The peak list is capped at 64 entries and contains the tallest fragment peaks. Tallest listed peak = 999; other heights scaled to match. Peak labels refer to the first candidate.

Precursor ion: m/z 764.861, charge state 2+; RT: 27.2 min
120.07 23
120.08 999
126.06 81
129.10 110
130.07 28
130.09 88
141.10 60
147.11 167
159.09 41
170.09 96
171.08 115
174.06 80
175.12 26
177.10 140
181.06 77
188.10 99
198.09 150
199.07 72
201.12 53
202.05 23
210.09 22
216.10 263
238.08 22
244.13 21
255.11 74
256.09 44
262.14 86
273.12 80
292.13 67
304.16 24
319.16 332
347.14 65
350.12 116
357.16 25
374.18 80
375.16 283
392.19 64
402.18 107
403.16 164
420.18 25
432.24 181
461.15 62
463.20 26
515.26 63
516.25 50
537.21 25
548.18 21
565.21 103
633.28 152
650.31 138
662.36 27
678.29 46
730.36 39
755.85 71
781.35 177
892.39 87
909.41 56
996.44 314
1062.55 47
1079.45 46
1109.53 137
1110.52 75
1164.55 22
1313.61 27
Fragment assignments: 147.11 = y(1), 262.14 = y(2), 319.16 = y(3), 432.24 = y(4), 650.31 = y(5), 781.35 = y(6), 909.41 = y(7), 996.44 = y(8), 1109.53 = y(9), 1313.61 = y(11), 216.10 = b(2), 273.12 = b(3), 420.18 = b(4), 129.10 = y(1)-18, 130.09 = y(1)-17, 244.13 = y(2)-18, 633.28 = y(5)-17, 892.39 = y(7)-17, 198.09 = b(2)-18, 199.07 = b(2)-17, 255.11 = b(3)-18, 256.09 = b(3)-17, 402.18 = b(4)-18, 403.16 = b(4)-17, 515.26 = b(5)-18, 730.36 = b(7)-18, 1079.45 = b(9)-18, 188.10 = a(2), 392.19 = a(4), 755.85 = parent-18^2, 201.12 = internal LS, 292.13 = internal SGF, 347.14 = internal SQM, 350.12 = internal MW[Dioxidation], 463.20 = internal MW[Dioxidation]I, 565.21 = internal SQMW[Dioxidation], 120.08 = immonium F, 159.09 = immonium W
Ranking: {"QSGFLSQMW[Dioxidation]IGDK": "90%"}
Molecular formula: C67H101N17O22S; Calculated monoisotopic mass: 1527.7028 Da; Intensity explained: 76%; Precursor neutral mass: 1527.707 Da

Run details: The sample was digested using trypsin. The data were collected using HCD fragmentation.